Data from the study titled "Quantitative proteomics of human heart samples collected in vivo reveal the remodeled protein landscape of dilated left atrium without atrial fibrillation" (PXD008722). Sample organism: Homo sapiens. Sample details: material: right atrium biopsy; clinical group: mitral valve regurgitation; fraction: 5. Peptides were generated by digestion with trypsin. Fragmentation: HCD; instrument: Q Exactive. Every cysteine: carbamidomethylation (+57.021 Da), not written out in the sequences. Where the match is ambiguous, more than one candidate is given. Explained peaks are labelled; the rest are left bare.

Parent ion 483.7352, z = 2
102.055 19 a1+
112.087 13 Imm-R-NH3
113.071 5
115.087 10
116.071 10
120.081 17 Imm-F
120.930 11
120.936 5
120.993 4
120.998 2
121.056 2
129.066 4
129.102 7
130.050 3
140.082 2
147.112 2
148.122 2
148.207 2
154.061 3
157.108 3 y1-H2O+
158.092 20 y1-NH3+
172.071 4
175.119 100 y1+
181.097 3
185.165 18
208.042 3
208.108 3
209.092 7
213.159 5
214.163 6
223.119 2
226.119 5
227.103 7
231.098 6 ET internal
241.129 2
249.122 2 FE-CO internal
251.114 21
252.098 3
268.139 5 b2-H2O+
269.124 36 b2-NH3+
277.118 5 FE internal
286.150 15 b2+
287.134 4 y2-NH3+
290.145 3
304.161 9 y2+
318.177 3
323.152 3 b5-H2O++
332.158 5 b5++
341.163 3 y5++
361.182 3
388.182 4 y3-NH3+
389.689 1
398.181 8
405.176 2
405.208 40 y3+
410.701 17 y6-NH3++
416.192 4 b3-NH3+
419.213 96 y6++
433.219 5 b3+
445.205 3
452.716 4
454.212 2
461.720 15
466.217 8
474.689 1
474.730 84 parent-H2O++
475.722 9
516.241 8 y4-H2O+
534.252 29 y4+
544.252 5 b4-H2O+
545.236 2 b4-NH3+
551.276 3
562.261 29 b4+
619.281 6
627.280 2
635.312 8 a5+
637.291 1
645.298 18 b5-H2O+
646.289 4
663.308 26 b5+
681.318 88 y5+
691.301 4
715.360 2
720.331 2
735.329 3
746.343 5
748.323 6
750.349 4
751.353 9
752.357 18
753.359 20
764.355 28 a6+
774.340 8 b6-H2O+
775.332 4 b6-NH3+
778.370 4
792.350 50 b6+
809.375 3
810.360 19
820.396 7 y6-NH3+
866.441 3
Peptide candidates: {"ERFETER": "99%"}
Modifications: none
Chemical formula: C40H63N13O15
Share of listed intensity explained: 71%
Backbone bonds with an ion: 6 of 6
Precursor neutral mass: 965.456 Da